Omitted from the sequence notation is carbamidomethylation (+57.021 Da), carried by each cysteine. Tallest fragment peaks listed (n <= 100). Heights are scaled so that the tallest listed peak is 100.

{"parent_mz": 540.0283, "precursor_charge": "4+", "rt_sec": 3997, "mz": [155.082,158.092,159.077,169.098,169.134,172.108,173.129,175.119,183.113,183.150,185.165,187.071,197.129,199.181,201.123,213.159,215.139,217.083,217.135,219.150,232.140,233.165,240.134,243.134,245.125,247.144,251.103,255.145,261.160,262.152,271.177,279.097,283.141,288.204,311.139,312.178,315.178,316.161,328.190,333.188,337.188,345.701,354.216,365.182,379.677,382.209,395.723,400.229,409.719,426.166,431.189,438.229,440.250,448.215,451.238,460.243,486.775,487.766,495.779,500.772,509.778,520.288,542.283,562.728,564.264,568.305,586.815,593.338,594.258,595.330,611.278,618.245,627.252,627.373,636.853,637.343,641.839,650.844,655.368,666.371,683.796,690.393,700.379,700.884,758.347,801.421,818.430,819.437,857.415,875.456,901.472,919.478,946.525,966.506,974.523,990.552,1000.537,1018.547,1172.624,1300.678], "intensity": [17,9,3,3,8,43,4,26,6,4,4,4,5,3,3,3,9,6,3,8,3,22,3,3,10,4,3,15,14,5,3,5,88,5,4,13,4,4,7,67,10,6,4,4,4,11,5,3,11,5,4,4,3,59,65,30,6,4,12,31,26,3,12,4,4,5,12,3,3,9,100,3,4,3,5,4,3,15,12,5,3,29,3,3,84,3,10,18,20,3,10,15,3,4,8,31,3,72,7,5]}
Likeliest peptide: TRFHLYTVPGQVFYDASR (secure)
Formula: C100H145N27O27
Calculated monoisotopic mass: 2156.0803 Da
Intensity explained: 74%
Cleavages seen: 13 of 17
Protein match: Mutual gliding-motility protein MglA (mglA, Q1DB04)
Position in protein: 72-89
Protein's organism: Myxococcus xanthus
Neutral mass: 2156.084 Da
Ion assignments:
- y1, 175.119
- y2, 262.152
- y3, 333.188
- y4, 448.215
- y5, 611.278
- y6, 758.347
- y6++, 379.677
- y7, 857.415
- b4, 542.283
- b5, 655.368
- b5++, 328.190
- b6, 818.430
- b6++, 409.719
- b7, 919.478
- b7++, 460.243
- b8, 1018.547
- b8++, 509.778
- b10, 1172.624
- b10++, 586.815
- b11, 1300.678
- b11++, 650.844
- b12++, 700.379
- y1-NH3, 158.092
- y2-NH3, 245.125
- y3-H2O, 315.178
- y3-NH3, 316.161
- y4-NH3, 431.189
- y5-NH3, 594.258
- b7-H2O, 901.472
- b7-H2O++, 451.238
- b8-H2O, 1000.537
- b8-H2O++, 500.772
- b11-H2O++, 641.839
- a5, 627.373
- a8, 990.552
- int PG, 155.082
- int AS, 159.077
- int VP-CO, 169.134
- int TV-CO, 173.129
- int TV-H2O, 183.113
- int DA, 187.071
- int VP, 197.129
- int TV, 201.123
- int VF-CO, 219.150
- int VF, 247.144
- int YD-CO, 251.103
- int YD, 279.097
- int PGQ, 283.141
- int FY, 311.139
- int VPGQ, 382.209
- int FYD, 426.166
- b12++ 13C, 700.884

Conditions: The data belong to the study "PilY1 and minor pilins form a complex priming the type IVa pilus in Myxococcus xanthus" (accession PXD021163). Organism: Myxococcus xanthus DK 1622. Sample conditions: strain: DK1622 derivative. Protease for the digest: trypsin. Data were collected on Q Exactive.